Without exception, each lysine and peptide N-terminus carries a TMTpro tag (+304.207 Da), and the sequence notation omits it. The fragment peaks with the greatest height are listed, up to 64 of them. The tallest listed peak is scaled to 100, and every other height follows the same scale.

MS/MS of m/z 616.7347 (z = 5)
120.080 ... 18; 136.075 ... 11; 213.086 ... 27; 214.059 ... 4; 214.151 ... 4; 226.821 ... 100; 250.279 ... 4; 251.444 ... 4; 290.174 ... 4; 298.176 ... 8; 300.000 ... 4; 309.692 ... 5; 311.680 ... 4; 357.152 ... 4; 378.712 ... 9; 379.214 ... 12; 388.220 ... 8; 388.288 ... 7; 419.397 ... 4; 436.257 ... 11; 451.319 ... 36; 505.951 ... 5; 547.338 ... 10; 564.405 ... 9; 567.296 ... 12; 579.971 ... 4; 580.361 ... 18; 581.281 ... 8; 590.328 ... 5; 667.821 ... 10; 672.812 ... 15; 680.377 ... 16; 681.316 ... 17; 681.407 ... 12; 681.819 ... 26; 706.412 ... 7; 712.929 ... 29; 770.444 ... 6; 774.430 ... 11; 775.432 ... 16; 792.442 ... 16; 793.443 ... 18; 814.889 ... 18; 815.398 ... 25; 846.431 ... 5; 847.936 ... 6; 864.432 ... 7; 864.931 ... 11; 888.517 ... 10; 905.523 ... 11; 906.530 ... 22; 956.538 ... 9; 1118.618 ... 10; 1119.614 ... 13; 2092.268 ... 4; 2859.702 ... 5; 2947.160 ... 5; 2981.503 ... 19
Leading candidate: MMLFDEPTSALDPELRHEVLK
Confidence in the match: 0.90
Chemical formula: C125[13C]14H225N29[15N]4O40S2
Observed mass: 3078.637 Da
Stretches of unproven order: F4-P7, T8-L11, P13-V19
Explained peaks: {"immonium F": 120.08, "b1": 436.26, "y1": 451.32, "y2": 564.41, "b2": 567.30, "b3": 680.38, "y9(2+)": 712.93, "y10(2+)": 770.44, "y14(2+)": 956.54}

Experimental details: Proteins were proteolysed with trypsin. Tandem mass spectra were obtained on Orbitrap Fusion Lumos.